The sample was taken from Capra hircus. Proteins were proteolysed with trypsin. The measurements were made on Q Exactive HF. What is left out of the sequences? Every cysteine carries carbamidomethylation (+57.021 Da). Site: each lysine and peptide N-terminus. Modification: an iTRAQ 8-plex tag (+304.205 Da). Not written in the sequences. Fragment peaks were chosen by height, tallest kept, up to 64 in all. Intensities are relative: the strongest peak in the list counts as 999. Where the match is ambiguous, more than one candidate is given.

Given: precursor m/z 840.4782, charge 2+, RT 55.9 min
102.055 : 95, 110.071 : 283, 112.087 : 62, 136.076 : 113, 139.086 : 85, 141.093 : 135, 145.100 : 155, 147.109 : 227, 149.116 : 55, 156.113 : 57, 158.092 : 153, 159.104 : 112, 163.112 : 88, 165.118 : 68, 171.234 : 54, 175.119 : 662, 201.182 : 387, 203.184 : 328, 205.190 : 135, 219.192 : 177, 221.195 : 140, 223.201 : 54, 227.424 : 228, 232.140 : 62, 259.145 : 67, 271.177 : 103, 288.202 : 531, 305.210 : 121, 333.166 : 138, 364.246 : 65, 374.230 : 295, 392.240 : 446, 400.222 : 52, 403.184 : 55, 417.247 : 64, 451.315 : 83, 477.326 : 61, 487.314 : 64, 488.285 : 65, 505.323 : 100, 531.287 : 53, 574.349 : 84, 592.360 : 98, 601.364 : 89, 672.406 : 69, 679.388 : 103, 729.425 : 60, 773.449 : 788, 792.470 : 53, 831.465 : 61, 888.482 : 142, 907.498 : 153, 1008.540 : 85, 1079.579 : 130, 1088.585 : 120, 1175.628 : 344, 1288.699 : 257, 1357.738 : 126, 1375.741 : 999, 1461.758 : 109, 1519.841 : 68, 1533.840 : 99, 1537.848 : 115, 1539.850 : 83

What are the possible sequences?
SLSSLDTALAELR
Estimated probability: 99%

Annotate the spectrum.
102.055 = imm(E); 112.087 = imm(R-NH3); 158.092 = y1-NH3+; 175.119 = y1+; 271.177 = y2-NH3+; 288.202 = y2+; 305.210 = whole tag; 364.246 = a1+; 392.240 = b1+; 400.222 = y3-NH3+; 417.247 = y3+; 477.326 = a2+; 487.314 = b2-H2O+; 488.285 = y4+; 505.323 = b2+; 574.349 = b3-H2O+; 592.360 = b3+; 601.364 = y5+; 672.406 = y6+; 679.388 = b4+; 773.449 = y7+; 792.470 = b5+; 831.465 = precursor-H2O++; 888.482 = y8+; 907.498 = b6+; 1008.540 = b7+; 1079.579 = b8+; 1088.585 = y10+; 1175.628 = y11+; 1288.699 = y12+

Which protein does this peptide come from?
SH3 domain binding protein 1 (SH3BP1, A0A452ELA6), residues 159 to 171; it is shared, with other genes numbering 2.

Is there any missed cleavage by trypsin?
It has none.

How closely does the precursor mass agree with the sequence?
Since the calculated m/z is 840.4777, the error works out to +0.6 ppm.